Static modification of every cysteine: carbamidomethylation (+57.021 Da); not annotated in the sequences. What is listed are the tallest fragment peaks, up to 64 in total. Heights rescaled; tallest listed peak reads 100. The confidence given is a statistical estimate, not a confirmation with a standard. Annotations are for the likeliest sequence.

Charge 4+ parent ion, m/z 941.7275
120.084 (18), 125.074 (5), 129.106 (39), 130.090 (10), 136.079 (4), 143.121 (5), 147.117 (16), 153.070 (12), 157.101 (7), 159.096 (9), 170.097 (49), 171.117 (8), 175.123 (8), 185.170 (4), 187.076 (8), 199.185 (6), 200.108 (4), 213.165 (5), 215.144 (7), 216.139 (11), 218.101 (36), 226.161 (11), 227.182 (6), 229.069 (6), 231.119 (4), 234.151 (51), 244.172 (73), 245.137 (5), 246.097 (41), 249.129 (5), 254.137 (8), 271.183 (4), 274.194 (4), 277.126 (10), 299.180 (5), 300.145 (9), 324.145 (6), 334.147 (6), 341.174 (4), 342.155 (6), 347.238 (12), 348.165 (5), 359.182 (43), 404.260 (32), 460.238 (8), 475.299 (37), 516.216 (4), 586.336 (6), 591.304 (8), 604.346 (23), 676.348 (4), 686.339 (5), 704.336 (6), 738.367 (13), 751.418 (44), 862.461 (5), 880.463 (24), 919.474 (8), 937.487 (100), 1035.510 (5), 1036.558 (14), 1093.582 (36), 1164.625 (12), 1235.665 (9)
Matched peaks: 460.238 (y9-H2O++); 937.487 (y19-NH3++)
Leading candidate: GHRDFIKNMITGTSQADCAVLIVAAGVGEFEAGISK isolated at M+1 (prob. 0.30); alternatively GHRDFIKN[+0.9840]MITGTSQADCAVLIVAAGVGEFEAGISK (prob. 0.20); alternatively GHRDFIKNMITGTSQ[+0.9840]ADCAVLIVAAGVGEFEAGISK (prob. 0.05)
Measured neutral mass: 3762.881 Da (M+1 peak)

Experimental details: This one is from Homo sapiens. Precursors were fragmented using HCD.